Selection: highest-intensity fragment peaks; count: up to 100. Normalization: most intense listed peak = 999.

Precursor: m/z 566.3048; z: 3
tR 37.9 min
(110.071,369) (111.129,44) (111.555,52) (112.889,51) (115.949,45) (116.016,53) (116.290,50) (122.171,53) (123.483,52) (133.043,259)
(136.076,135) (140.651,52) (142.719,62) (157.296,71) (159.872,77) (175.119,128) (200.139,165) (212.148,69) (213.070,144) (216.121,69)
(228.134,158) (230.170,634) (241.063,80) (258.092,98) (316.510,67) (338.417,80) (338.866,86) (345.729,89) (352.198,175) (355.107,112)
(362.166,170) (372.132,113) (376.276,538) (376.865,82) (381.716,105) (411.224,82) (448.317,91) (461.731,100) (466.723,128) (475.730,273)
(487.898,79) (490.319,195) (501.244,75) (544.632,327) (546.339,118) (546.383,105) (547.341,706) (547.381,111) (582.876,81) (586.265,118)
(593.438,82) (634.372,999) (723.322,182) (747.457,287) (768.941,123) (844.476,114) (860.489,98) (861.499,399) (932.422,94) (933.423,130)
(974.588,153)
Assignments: 376.276 [y1], 490.319 [y2], 547.341 [y3], 634.372 [y4], 747.457 [y5], 861.499 [y6], 974.588 [y7], 768.941 [y12²⁺], 258.092 [b2], 372.132 [b3], 586.265 [b5], 723.322 [b6], 362.166 [b6²⁺], 475.730 [b8²⁺], 844.476 [y6-NH3], 355.107 [b3-NH3], 933.423 [b8-NH3], 466.723 [b8-H2O²⁺], 133.043 [a1], 200.139 [internal-NL-CO], 228.134 [internal-NL], 352.198 [internal-LTH], 110.071 [imm(H)], 230.170 [cleaved tag]
ID: C[+57.0215]PNLTHLNLSGNK[+229.1629], probability 99%
Modified residues: carbamidomethylation on C1 and a TMT 6/10/11-plex tag on K13
Elemental formula: C69[13C]4H122N21[15N]O22S
Theoretical neutral mass: 1695.8929 Da
Precursor mass error: -0.2 ppm
From protein: Acidic leucine-rich nuclear phosphoprotein 32 family member (ANP32A, A0ABI7Z2A4)
Residues: 164-176
Organism: Felis catus
Neutral mass: 1695.893 Da

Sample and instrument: Organism: Felis catus. Tissue bead-beaten in RIPA, spiked with beta-lactoglobulin, reduced, alkylated, acetone precipitated, trypsin/Lys-C digested, TMT 6-plex labelled, pooled, RP and SCX cleaned; nanoLC-MS/MS on Orbitrap Fusion Lumos, three injections per TMT set. Sample conditions: material: kidney medulla. Enzyme used for proteolysis: trypsin. MS used: Orbitrap Fusion Lumos.